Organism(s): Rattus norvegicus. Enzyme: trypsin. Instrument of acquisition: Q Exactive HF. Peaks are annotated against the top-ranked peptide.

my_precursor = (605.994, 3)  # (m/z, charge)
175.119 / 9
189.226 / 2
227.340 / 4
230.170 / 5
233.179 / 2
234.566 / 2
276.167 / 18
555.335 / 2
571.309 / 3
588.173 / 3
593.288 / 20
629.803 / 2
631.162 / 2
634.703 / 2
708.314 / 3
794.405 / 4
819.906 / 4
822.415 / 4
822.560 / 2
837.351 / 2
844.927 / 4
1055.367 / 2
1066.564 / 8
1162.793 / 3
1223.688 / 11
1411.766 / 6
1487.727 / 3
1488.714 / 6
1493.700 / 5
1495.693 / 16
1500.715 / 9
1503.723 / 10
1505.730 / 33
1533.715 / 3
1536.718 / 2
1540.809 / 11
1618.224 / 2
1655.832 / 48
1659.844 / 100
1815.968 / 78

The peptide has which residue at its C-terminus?
R, that is, arginine.

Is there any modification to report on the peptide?
Yes, it bears a TMTpro tag on the N-terminus and a TMTpro tag on K2.

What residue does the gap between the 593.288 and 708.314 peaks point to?
Peak-to-peak difference 115.026; matches aspartate (D), residue mass 115.027.

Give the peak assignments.
175.119 is y1, 276.167 is y2, 593.288 is y5, 708.314 is y6, 837.351 is y7, 1223.688 is b6, 1411.766 is b8, 1540.809 is b9, 1815.968 is precursor

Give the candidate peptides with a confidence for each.
[TMTpro]-GK[TMTpro]GQEDTSETR
Estimated confidence: 99%
Alternatives: none close